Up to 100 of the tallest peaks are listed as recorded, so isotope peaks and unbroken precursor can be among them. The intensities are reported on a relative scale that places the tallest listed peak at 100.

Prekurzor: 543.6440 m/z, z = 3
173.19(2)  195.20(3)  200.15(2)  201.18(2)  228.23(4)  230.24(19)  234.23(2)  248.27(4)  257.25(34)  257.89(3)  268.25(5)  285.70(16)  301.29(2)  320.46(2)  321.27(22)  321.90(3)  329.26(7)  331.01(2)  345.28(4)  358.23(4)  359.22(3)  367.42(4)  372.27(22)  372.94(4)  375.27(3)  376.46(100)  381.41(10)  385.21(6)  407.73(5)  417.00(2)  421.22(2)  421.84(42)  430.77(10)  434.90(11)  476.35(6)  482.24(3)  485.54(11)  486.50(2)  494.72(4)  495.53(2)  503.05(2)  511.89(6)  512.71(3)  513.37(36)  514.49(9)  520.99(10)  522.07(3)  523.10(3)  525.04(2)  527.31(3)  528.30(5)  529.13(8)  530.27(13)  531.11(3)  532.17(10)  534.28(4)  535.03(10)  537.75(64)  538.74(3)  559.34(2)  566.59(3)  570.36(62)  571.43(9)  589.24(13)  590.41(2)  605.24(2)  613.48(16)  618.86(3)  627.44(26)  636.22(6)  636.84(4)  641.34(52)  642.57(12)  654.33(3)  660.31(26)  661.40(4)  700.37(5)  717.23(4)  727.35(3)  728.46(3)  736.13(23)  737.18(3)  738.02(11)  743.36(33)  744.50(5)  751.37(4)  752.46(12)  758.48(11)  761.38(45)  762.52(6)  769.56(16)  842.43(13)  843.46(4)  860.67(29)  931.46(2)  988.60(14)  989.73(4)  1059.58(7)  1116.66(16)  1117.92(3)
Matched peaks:
ion	m/z
y_1	376.46
y_2	513.37
y_3	570.36
y_3++	285.70
y_4	641.34
y_4++	321.27
y_5	769.56
y_6++	434.90
y_7++	485.54
y_8++	520.99
b_1	345.28
b_3	589.24
b_4	660.31
b_5	761.38
b_5++	381.41
b_6	860.67
b_6++	430.77
b_7	988.60
b_8	1059.58
b_8++	530.27
b_9	1116.66
b_10++	627.44
y_5-NH3	752.46
b_5-H2O++	372.27
b_6-H2O	842.43
b_6-H2O++	421.84
y_5+++ or y_2++	257.25
prec-H2O+++	537.75
y_2 13C	514.49
y_3 13C	571.43
b_3 13C	590.41
b_4 13C	661.40
b_5 13C	762.52
b_6-H2O 13C	843.46
b_7 13C	989.73
Candidate peptides:
* (tmt)-DMLATVQAGHK(tmt) - 99%
Molecular formula: C65[13C]8H123N17[15N]2O20S
Theoretical neutral mass: 1627.9122 Da
Mass error: -1.2 ppm
Intensity explained: 70%
Bond coverage: 9 of 10
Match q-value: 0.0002
Protein match: Dynein heavy chain (PAPYR_11509, A0ABQ8U988)
Precursor neutral mass: 1627.910 Da
Stretches of unproven order: M2-L3

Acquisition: The sample was obtained from Paratrimastix pyriformis. Sample conditions: material: cells; tmt channels: differential centrifugation subcellular fractions (LOPIT). The protease used was trypsin. Spectra from Orbitrap Fusion, fragmentation method CID. MS2 resolution: low (0.5 m/z tolerance).